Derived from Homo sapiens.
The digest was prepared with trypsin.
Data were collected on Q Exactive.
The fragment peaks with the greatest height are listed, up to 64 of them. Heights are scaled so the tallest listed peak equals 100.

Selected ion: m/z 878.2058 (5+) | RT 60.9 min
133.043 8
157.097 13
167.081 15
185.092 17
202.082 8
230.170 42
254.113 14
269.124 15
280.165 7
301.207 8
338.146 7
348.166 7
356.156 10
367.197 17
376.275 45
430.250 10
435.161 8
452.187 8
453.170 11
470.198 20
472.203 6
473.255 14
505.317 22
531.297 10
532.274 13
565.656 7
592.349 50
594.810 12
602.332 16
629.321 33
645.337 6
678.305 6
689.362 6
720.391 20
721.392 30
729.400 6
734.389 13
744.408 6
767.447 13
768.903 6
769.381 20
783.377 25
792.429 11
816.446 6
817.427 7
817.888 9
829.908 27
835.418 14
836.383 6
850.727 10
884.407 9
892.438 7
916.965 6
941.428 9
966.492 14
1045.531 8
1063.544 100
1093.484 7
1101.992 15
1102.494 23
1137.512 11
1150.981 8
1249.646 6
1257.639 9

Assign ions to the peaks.
133.043 C(cam) immonium | 157.097 int(PS-CO) | 167.081 int(PS-H2O) | 185.092 int(PS) | 202.082 int(NS) | 230.170 cleaved tag | 269.124 int(PGN) | 301.207 b1 | 356.156 int(PGNS) | 376.275 y1 | 430.250 b2 | 470.198 int(PGNSN) | 472.203 int(PSSAE) | 505.317 y2 | 531.297 b3 | 532.274 y8++ | 592.349 y3 | 594.810 b9++ | 602.332 b4 | 629.321 b10-H3PO4++ | 678.305 b10++ | 689.362 b5 | 721.392 y4 | 734.389 b12-H3PO4++ | 783.377 b12++ | 792.429 y5 | 817.427 b6 | 817.888 b13-H2O++ | 835.418 b14-H3PO4++ | 884.407 b14++ | 892.438 b15-H3PO4++ | 941.428 b15++ | 966.492 y7 | 1045.531 y8-H2O | 1063.544 y8 | 1101.992 b19-H3PO4++ | 1102.494 b19-H3PO4++ 13C | 1137.512 b20-H3PO4++ | 1150.981 b19++ | 1249.646 y10 | 1257.639 b10-H3PO4

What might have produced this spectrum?
[TMT6plex]-AETASQSQRS[Phospho]PISDNSGC[Carbamidomethyl]DAPGNSNPSLSVPSSAESEK[TMT6plex] - 95%; or [TMT6plex]-AETASQS[Phospho]QRSPISDNSGC[Carbamidomethyl]DAPGNSNPSLSVPSSAESEK[TMT6plex] - 5%
Positional isomers that this scan does not fully resolve.

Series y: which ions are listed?
y1, y2, y3, y4, y5, y7, y8 and y10.